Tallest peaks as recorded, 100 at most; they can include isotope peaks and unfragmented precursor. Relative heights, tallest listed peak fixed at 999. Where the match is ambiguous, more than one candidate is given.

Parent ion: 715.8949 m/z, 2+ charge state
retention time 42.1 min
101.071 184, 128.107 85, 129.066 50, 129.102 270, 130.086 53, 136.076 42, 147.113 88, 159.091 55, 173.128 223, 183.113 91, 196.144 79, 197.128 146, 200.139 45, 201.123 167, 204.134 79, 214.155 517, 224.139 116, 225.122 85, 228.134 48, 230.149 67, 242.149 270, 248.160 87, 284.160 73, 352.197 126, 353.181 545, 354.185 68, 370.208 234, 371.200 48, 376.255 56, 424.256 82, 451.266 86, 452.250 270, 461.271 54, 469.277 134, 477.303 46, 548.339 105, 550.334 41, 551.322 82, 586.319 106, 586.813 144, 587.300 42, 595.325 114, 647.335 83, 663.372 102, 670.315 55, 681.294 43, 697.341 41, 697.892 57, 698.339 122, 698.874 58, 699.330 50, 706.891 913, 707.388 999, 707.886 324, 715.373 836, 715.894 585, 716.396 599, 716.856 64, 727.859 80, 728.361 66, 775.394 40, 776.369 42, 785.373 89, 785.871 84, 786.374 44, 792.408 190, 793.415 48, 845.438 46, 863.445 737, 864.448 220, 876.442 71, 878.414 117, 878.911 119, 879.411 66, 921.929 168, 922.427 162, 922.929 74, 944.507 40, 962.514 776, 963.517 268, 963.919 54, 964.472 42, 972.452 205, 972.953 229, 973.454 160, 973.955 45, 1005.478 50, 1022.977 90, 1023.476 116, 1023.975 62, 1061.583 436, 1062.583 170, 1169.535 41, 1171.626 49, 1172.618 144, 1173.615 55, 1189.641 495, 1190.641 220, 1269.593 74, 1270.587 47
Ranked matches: {"QIQVVAEDATKTK": "confident"}
Monoisotopic mass: 1429.7777 Da; Mass error: -1.7 ppm; Share of listed intensity explained: 69%; Backbone bonds with an ion: 11 of 12; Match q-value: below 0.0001; Precursor neutral mass: 1429.775 Da
Fragment assignments: 147.11 is y1; 248.16 is y2; 376.26 is y3; 477.30 is y4; 548.34 is y5; 663.37 is y6; 792.41 is y7; 863.45 is y8; 962.51 is y9; 1061.58 is y10; 1189.64 is y11; 595.33 is y11^2; 242.15 is b2; 370.21 is b3; 469.28 is b4; 129.10 is y1-H2O; 130.09 is y1-NH3; 230.15 is y2-H2O; 845.44 is y8-H2O; 944.51 is y9-H2O; 1171.63 is y11-H2O; 1172.62 is y11-NH3; 586.32 is y11-H2O^2; 586.81 is y11-NH3^2; 224.14 is b2-H2O; 225.12 is b2-NH3; 352.20 is b3-H2O; 353.18 is b3-NH3; 451.27 is b4-H2O; 452.25 is b4-NH3; 550.33 is b5-H2O; 551.32 is b5-NH3; 101.07 is a1; 214.16 is a2; 706.89 is p-H2O^2; 707.39 is p-NH3^2; 715.89 is p^2; 200.14 is internal-QV-CO; 228.13 is internal-QV; 354.19 is b3-NH3 M+1; 707.89 is p-NH3^2 M+1; 716.40 is p^2 M+1; 793.42 is y7 M+1; 864.45 is y8 M+1; 963.52 is y9 M+1; 1062.58 is y10 M+1; 1173.62 is y11-NH3 M+1; 1190.64 is y11 M+1
Looks chimeric with: VTTSWDGKTYETQADKEGK, 3+, precursor 715.34. Ions: 201.12 is b2; 204.13 is y2; 461.27 is y4; 647.34 is y6; 775.39 is y7; 876.44 is y8; 1005.48 is y9; 1269.59 is y11

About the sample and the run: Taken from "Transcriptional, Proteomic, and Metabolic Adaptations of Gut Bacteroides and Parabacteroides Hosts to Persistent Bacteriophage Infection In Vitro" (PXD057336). Digestion of the proteins employed trypsin. Data were collected with HCD fragmentation on Orbitrap Exploris 480.